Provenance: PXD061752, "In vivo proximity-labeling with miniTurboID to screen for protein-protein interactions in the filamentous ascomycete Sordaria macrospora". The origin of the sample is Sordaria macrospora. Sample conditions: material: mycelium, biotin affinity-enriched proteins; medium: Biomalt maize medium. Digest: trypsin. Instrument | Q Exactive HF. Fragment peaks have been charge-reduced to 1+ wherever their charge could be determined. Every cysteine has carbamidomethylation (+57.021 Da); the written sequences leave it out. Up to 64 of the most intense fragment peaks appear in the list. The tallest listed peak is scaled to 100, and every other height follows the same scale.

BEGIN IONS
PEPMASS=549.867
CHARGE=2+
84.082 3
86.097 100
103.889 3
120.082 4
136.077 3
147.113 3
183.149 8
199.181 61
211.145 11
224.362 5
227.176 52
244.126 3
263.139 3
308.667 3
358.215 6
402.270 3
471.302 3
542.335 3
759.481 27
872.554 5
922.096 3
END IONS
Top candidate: LLLPLFLAAK 0.90
Modifications: none; Calculated monoisotopic mass: 1097.7213 Da; Share of listed intensity explained: 92%; Bond coverage: 4 of 9; From protein: Short-chain dehydrogenase/reductase 3 (SMACR_00403, A0A8S8ZT42); Position in protein: 31-40; Observed mass: 1097.719 Da; Residues whose order the peaks leave open: P4-F6, L7-A9
What each peak is:
84.082,K-17 immonium
86.097,L/I immonium
120.082,F immonium
147.113,y1
183.149,int. LP-28
199.181,a2
211.145,int. LP
227.176,b2
358.215,int. PLF
402.270,y4
542.335,int. PLFLA
759.481,y7
872.554,y8